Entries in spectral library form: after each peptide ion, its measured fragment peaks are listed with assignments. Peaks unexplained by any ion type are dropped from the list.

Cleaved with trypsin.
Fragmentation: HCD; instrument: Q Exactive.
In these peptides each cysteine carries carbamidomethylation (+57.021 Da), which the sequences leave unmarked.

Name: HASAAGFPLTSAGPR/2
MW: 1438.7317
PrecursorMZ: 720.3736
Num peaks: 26
110.072 534 imm H
175.120 19 y1
181.109 291 a2
209.104 999 b2
278.124 24 b3-H2O
296.136 133 b3
312.165 18 y3-NH3
349.164 58 b4-H2O
367.175 107 b4
410.216 20 a5
420.206 18 b5-H2O
438.212 135 b5
495.238 25 b6
588.312 24 y6
614.307 68 a7
624.292 23 b7-H2O
642.303 117 b7
711.366 242 prec-H2O^2
798.449 373 y8
945.521 73 y9
1002.536 314 y10
1073.577 227 y11
1144.615 199 y12
1213.631 83 y13-H2O
1231.646 819 y13
1302.681 293 y14
Probability correct: 99%

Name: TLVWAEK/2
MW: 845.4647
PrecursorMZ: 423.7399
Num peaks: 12
129.103 165 y1-H2O
130.087 104 y1-NH3
147.113 210 y1
159.091 58 imm W
187.144 999 a2
197.129 93 b2-H2O
215.139 288 b2
276.157 79 y2
286.155 74 internal-VW
347.193 198 y3
533.273 206 y4
632.341 434 y5
Probability correct: 99%

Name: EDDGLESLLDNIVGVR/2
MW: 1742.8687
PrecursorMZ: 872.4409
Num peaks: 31
102.055 70 a1
143.118 56 internal-GL-CO
171.113 53 internal-GL
175.119 227 y1
227.066 107 b2-H2O
243.134 86 internal-LE
286.141 93 internal-DGL
288.084 125 internal-DDG
331.209 426 y3
342.094 128 b3-H2O
399.116 372 b4-H2O
401.167 59 internal-DDGL
415.181 57 internal-DGLE
417.126 146 b4
430.278 240 y4
502.215 235 a5
512.199 161 b5-H2O
530.209 149 b5
543.362 61 y5
641.243 85 b6-H2O
657.406 347 y6
659.252 69 b6
772.433 598 y7
885.517 885 y8
998.601 420 y9
1085.633 999 y10
1196.672 134 y11-H2O
1197.653 94 y11-NH3
1214.676 869 y11
1327.756 83 y12
1384.783 93 y13
Probability correct: 99%